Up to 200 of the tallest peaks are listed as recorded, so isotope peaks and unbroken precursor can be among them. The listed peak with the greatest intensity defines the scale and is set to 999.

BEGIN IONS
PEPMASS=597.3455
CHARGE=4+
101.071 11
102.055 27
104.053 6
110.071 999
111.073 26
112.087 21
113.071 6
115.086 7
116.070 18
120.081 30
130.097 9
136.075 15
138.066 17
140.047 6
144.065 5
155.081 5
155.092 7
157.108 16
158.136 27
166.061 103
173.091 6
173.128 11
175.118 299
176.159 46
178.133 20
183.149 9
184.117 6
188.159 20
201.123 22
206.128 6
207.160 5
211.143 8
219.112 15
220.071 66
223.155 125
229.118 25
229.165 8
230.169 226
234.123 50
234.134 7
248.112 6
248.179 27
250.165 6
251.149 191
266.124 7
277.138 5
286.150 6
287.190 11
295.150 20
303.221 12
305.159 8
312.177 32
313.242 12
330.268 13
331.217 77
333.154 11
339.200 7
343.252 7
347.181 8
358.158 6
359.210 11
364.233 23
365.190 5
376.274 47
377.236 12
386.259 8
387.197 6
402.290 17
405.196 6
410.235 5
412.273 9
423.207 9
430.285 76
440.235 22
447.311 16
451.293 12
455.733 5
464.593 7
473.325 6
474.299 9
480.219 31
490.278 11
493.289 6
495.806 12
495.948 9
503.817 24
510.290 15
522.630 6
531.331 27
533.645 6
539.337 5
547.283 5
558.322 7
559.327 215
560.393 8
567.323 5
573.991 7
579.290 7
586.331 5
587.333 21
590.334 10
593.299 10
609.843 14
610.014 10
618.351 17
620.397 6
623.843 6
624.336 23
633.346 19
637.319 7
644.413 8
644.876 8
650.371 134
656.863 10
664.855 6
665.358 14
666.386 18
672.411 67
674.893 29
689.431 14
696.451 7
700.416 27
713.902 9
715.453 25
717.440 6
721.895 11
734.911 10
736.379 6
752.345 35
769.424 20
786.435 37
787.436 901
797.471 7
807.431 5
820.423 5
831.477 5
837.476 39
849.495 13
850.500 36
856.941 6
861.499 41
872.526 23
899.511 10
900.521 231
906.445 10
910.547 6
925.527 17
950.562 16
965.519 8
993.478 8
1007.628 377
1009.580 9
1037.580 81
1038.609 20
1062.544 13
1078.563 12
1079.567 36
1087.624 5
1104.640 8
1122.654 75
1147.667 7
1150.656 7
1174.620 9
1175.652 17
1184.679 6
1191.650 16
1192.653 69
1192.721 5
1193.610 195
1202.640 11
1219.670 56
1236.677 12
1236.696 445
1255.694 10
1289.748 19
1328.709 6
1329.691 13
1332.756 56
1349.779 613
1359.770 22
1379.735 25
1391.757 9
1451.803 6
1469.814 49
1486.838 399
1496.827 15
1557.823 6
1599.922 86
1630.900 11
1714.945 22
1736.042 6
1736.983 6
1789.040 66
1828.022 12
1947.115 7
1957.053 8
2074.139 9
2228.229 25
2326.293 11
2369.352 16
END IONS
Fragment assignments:
* 101.071 = imm Q
* 102.055 = imm E
* 110.071 = imm H
* 111.073 = imm H isotope
* 112.087 = imm R-NH3
* 157.108 = y1-H2O
* 175.118 = y1
* 183.149 = PI-CO internal
* 201.123 = VE-CO internal
* 211.143 = PI internal
* 223.155 = IH-CO internal
* 229.118 = VE internal
* 230.169 = whole tag
* 251.149 = IH internal
* 266.124 = QH internal
* 295.150 = y2-NH3
* 303.221 = a1
* 312.177 = y2
* 331.217 = b1
* 339.200 = PIQ internal
* 358.158 = ELD internal
* 364.233 = IHL internal
* 365.190 = HLN internal
* 402.290 = a2
* 412.273 = b2-H2O
* 423.207 = y3-NH3
* 430.285 = b2
* 440.235 = y3
* 480.219 = HLND internal
* 495.806 = y6-NH3++
* 510.290 = b7-H2O++
* 531.331 = a3
* 559.327 = b3
* 587.333 = NDK(tmt) internal
* 609.843 = y8-H2O++
* 610.014 = y13+++
* 633.346 = y5-NH3
* 644.413 = a4
* 650.371 = y5
* 666.386 = y9-H2O++
* 672.411 = b4
* 700.416 = LNDK(tmt) internal
* 734.911 = y10-H2O++
* 769.424 = b5-H2O
* 787.436 = b5
* 872.526 = a6
* 900.521 = b6
* 1007.628 = y6
* 1009.580 = a7
* 1037.580 = b7
* 1104.640 = y7-H2O
* 1122.654 = y7
* 1150.656 = b8
* 1219.670 = y8-NH3
* 1236.696 = y8
* 1332.756 = y9-NH3
* 1349.779 = y9
* 1379.735 = b10
* 1469.814 = y10-NH3
* 1486.838 = y10
* 1599.922 = y11
* 1714.945 = y12
* 1736.983 = b11
* 1828.022 = y13
* 1947.115 = b13
Best match: (tmt)-TVELDIHLNDK(tmt)PIQHR, 0.99
Modifications: a TMT 6/10/11-plex tag on the N-terminus and a TMT 6/10/11-plex tag on K11
Chemical formula: C100[13C]8H178N28[15N]2O30
Calculated monoisotopic mass: 2385.3534 Da
Backbone bonds with an ion: 14 of 15
Protein's organism: Nematostella vectensis
Neutral mass: 2385.353 Da
Stretches of unproven order: P12-I13

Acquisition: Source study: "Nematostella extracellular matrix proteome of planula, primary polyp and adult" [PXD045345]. Sample: Nematostella vectensis. The sample: material: decellularized mesoglea (extracellular matrix). Protein digestion was performed with trypsin. Acquisition was done on Q Exactive.